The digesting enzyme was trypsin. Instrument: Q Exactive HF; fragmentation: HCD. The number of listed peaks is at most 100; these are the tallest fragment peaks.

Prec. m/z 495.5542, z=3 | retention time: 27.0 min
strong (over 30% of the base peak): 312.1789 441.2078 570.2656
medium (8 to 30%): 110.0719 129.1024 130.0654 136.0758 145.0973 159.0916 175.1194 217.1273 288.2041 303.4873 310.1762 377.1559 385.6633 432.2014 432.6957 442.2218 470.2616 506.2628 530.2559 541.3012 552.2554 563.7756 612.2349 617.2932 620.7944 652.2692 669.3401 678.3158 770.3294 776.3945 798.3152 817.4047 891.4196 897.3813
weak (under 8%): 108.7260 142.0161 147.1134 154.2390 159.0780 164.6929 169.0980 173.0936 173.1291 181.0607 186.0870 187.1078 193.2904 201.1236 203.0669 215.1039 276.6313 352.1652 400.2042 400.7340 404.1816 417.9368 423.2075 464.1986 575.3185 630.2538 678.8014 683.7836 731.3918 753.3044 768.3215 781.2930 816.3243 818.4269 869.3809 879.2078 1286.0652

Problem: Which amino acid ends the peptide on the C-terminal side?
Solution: Arginine (R)

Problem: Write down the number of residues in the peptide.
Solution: 11 residues.

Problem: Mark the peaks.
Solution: y1 175.1194, y2 312.1789, y4 570.2656, y5 669.3401, y7++ 506.2628, y8++ 563.7756, y9++ 620.7944, y10++ 678.3158, b5 630.2538, b6 816.3243, y3-H2O 423.2075, y4-H2O 552.2554, y4-H2O++ 276.6313, b5-H2O 612.2349, b6-H2O 798.3152, b7-H2O 897.3813, immonium H 110.0719, immonium W 159.0916

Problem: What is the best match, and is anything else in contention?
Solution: EDNDRWVEEHR, confident, 99%

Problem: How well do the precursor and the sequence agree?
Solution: Calculated m/z: 495.5553; error: -2.2 ppm.

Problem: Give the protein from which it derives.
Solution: Protein SEC13 homolog (Sec13, Q9V3J4), residues 197 to 207.

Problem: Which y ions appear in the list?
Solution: y1, y2, y4, y5, y7, y8, y9 and y10.

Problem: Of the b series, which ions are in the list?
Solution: b5 and b6.